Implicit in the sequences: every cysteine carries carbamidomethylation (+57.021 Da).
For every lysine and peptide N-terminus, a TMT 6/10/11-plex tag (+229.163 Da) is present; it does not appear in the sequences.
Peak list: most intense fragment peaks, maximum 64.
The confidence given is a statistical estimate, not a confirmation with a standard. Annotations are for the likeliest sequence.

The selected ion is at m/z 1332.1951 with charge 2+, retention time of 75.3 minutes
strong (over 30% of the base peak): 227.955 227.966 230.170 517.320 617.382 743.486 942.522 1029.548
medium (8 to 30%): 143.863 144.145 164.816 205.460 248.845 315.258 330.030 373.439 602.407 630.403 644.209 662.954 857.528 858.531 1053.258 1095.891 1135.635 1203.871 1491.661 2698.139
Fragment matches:
ion	m/z
y4	617.382
y7	942.522
y8	1029.548
b3	517.320
b4	630.403
b5	743.486
b6	857.528
a1	315.258
a4	602.407
cleaved tag	230.170
Top candidate: ISSIINYNEGQWSPNNPSGK
Estimated probability: 0.90
PTMs: only the fixed ones; Formula: C112[13C]8H185N29[15N]2O37; Intensity explained: 52%; Cleavages seen: 7 of 19; From protein: Eukaryotic translation initiation factor 4G1, isoform B (eIF4G1, A8DZ29); Order not fixed by the main ion series: I1-S3, Y7-W12, P14-N16, P17-K20

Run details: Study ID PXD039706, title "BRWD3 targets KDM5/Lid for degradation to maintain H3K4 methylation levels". The sample under study is from Drosophila melanogaster. The study asks how the Cul4-DDB1 substrate receptor BRWD3 controls H3K4 methylation in Drosophila. Anti-HA immunoprecipitates from embryos expressing BRWD3-HA and from Oregon-R control embryos (three biological replicates each) were TMT-labelled, pooled and analysed together to find BRWD3 interactors. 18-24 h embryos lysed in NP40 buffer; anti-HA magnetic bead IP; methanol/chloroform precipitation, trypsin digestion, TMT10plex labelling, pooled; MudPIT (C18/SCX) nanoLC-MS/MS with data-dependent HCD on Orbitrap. Digest: trypsin. Instrument: Orbitrap Fusion; fragmentation: HCD.